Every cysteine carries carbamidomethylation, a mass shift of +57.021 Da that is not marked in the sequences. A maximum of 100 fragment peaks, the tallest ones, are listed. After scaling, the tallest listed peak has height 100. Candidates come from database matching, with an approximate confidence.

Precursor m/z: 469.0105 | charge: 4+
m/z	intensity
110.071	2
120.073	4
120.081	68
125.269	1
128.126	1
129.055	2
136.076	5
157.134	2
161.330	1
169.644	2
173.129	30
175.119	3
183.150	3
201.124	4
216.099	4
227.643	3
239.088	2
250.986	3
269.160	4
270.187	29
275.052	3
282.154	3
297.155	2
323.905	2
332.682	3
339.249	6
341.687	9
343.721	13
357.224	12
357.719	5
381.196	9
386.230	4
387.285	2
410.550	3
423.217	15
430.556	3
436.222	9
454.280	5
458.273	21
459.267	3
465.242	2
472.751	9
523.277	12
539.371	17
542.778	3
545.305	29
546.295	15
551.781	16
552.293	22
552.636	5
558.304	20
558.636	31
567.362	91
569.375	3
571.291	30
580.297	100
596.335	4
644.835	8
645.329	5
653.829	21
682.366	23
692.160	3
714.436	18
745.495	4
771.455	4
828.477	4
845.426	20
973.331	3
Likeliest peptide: SIRPIFGGTVYHSPVSR - 99%
Formula: C85H133N25O23
Monoisotopic mass: 1872.0006 Da
Source protein: Protein regulator of cytokinesis 1 (PRC1, O43663)
Location: 501-517
Marked peaks:
ion	m/z
y11++	580.30
b5	567.36
imm. F	120.08
y15+++ isotope	558.64
a2	173.13
y11-H2O++	571.29
y5	545.31
y6	682.37
y4	458.27
y12++	653.83
y7	845.43
y15+++	558.30
b6	714.44
a5	539.37
y10++	551.78
y7++	423.22
y9++	523.28
b3	357.22
y8++	472.75
y6++	341.69
y12+++	436.22
y12-H2O++	644.84
imm. Y	136.08
b4	454.28
b6++	357.72
y12-NH3++	645.33
b8	828.48
b2	201.12
b7++	386.23
b7	771.46
b11++	596.34
int. GGT	216.10
b4++	227.64
y1	175.12
y6-H2O++	332.68
y10-H2O++	542.78
imm. H	110.07

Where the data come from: The sample was sourced from Homo sapiens. Tandem mass spectra were obtained by HCD.